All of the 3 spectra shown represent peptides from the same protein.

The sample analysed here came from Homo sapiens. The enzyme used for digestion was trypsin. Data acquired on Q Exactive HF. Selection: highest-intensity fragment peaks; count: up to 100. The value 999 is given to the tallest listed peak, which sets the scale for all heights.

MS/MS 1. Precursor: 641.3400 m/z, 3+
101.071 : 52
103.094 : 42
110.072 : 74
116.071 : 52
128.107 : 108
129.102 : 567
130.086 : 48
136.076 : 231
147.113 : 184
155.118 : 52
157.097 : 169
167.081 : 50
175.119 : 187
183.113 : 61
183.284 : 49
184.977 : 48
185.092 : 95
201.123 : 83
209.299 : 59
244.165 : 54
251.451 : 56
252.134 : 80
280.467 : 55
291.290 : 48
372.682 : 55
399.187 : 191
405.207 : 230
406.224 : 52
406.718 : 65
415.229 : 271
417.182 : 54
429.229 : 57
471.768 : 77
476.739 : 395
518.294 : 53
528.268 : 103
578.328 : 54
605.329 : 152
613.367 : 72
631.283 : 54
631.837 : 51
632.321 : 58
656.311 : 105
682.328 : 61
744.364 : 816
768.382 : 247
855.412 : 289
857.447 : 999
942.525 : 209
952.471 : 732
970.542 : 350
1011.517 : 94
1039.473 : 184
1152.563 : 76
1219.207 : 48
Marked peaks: 147.113 (y1) | 405.207 (y4) | 518.294 (y5) | 605.329 (y6) | 768.382 (y7) | 855.412 (y8) | 952.471 (y9) | 476.739 (y9^2+) | 201.123 (b2) | 744.364 (b7) | 372.682 (b7^2+) | 857.447 (b8) | 429.229 (b8^2+) | 970.542 (b9) | 129.102 (y1-H2O) | 130.086 (y1-NH3) | 183.113 (b2-H2O) | 157.097 (internal PS-CO) | 167.081 (internal PS-H2O) | 185.092 (internal PS) | 101.071 (imm. Q) | 136.076 (imm. Y)
Putative IDs:
1. LSGSRQDLIPSYSLGSNK, 0.99

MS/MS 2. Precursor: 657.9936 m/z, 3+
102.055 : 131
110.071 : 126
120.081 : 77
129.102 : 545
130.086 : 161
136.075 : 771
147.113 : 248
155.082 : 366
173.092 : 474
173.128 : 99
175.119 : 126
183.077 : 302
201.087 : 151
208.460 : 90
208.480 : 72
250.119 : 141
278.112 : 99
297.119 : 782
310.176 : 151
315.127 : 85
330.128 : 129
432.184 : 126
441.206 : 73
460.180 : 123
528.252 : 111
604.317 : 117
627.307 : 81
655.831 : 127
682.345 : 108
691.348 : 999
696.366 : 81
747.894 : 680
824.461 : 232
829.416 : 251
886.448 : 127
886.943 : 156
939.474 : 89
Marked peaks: 147.113 (y1) | 310.176 (y2) | 696.366 (y5) | 824.461 (y6) | 655.831 (y10^2+) | 691.348 (y11^2+) | 747.894 (y12^2+) | 829.416 (y13^2+) | 886.448 (y14^2+) | 201.087 (b2) | 315.127 (b3) | 129.102 (y1-H2O) | 130.086 (y1-NH3) | 682.345 (y11-H2O^2+) | 183.077 (b2-H2O) | 297.119 (b3-H2O) | 460.180 (b4-H2O) | 102.055 (a1) | 173.092 (a2) | 250.119 (internal NY-CO) | 278.112 (internal NY) | 330.128 (internal AEE) | 136.075 (imm. Y) | 886.943 (y14^2+ M+1)
Putative IDs:
1. EANYIAEELDKRTEYK, 0.99

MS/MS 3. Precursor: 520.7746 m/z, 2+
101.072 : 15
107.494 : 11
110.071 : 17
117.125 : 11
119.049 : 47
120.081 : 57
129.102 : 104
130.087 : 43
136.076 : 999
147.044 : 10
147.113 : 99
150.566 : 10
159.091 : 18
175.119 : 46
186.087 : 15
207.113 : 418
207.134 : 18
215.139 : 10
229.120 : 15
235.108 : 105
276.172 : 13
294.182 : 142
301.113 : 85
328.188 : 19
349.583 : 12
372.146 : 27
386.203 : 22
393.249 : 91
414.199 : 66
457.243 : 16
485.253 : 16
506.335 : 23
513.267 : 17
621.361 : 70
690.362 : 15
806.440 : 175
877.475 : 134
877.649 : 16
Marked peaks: 147.113 (y1) | 294.182 (y2) | 393.249 (y3) | 506.335 (y4) | 621.361 (y5) | 806.440 (y7) | 877.475 (y8) | 235.108 (b2) | 129.102 (y1-H2O) | 130.087 (y1-NH3) | 276.172 (y2-H2O) | 207.113 (a2) | 186.087 (internal GQ) | 229.120 (internal DI) | 301.113 (internal GQD) | 328.188 (internal DIV) | 414.199 (internal GQDI) | 101.072 (imm. Q) | 120.081 (imm. F) | 136.076 (imm. Y)
Putative IDs:
1. YAGQDIVFK, 0.95

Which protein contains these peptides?
Kinesin-like protein KIF13B (KIF13B, Q9NQT8).